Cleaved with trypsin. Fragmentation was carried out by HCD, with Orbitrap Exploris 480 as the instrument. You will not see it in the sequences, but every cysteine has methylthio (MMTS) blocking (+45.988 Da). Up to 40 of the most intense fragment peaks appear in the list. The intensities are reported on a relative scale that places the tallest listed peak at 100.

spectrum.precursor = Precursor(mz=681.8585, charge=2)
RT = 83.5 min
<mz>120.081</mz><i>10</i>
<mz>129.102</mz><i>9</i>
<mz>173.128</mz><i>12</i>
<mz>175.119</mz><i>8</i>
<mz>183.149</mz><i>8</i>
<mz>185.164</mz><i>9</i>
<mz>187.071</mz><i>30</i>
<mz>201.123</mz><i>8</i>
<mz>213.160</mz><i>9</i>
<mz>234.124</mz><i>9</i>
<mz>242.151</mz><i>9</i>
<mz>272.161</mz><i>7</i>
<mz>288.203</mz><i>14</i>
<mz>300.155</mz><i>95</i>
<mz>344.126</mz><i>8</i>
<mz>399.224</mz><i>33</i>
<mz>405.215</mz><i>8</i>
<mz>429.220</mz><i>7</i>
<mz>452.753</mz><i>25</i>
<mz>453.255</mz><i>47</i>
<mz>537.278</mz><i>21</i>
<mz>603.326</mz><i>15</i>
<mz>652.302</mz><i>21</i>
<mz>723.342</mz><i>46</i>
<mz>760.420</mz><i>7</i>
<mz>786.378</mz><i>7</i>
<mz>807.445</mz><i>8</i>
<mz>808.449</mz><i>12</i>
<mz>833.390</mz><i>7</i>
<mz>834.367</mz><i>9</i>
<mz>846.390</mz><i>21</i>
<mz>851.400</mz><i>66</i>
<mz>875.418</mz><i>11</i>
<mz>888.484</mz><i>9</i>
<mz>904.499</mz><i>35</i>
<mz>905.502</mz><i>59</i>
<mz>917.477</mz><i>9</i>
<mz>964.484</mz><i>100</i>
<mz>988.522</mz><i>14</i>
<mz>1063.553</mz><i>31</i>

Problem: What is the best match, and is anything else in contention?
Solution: DALVLQADAFSGR
Match confidence: almost certain, 99%

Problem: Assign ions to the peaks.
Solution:
* 964.484 = y(9)+
* 300.155 = b(3)+
* 851.400 = y(8)+
* 723.342 = y(7)+
* 399.224 = b(4)+
* 1063.553 = y(10)+
* 187.071 = b(2)+
* 537.278 = y(5)+
* 652.302 = y(6)+
* 120.081 = F immonium
* 185.164 = int(LV-CO)
* 834.367 = y(8)-NH3+
* 242.151 = int(LQ)
* 213.160 = int(LV)
* 175.119 = y(1)+
* 833.390 = y(8)-H2O+
* 272.161 = a(3)+

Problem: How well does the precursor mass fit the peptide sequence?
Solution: The expected m/z is 681.8542, making the error +6.2 ppm.